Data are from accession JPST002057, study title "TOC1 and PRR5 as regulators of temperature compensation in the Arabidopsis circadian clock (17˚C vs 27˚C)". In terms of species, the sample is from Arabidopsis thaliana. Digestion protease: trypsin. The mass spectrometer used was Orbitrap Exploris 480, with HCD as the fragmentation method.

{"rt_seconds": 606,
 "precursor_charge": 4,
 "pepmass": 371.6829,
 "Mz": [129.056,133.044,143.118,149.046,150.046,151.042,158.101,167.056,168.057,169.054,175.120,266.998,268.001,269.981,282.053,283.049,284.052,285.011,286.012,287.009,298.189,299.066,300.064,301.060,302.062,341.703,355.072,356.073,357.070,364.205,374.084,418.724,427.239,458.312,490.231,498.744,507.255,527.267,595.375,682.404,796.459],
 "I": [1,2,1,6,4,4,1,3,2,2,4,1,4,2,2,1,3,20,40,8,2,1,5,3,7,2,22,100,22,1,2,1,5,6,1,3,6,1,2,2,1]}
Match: MVAEAEHHKFER (0.60)
Labelled peaks: 175.12 y1 +R, 527.27 y8(2+)